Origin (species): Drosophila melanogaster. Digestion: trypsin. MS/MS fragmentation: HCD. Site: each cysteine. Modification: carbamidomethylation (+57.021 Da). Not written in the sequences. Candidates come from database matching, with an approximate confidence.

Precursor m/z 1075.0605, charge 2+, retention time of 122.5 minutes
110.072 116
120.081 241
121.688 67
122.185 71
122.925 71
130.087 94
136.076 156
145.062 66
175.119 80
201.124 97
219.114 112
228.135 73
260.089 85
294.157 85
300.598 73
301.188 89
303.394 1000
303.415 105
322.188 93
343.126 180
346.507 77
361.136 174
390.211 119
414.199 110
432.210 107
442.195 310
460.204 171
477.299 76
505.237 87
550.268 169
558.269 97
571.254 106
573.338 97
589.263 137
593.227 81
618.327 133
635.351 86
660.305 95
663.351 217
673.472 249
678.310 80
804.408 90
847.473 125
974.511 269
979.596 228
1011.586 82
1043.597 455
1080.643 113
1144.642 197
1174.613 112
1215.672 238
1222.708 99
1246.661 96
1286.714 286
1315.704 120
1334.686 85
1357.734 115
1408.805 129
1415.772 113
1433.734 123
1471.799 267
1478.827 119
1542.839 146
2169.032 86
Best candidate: SGDTVFAGGAAATPVALLNAM(+15.99)AK
ID confidence: secure
Mods: oxidation on M21; Elemental formula: C93H153N25O31S; Theoretical neutral mass: 2148.0885 Da; Mass error: +8.3 ppm; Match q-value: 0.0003; From protein: GM14349p (anon-WO0153538.36, Q9VAC1); Protein positions: 60-82
Annotated peaks: 1043.597 is y10 | 442.195 is b5-18 | 1286.714 is y13 | 1471.799 is y16 | 120.081 is imm F | 1215.672 is y12 | 979.596 is y10-64 | 663.351 is y6 | 1144.642 is y11 | 343.126 is b4-18 | 361.136 is b4 | 460.204 is b5 | 550.268 is y5 | 1542.839 is y17 | 589.263 is b6-18 | 847.473 is y8 | 1478.827 is y17-64 | 1080.643 is y11-64 | 219.114 is internal FA | 432.210 is a5 | 201.124 is y2-17 | 660.305 is b7-18 | 130.087 is y1-17 | 301.188 is y3-64 | 635.351 is y13-17^2 | 260.089 is b3 | 678.310 is b7 | 228.135 is internal LN | 145.062 is b2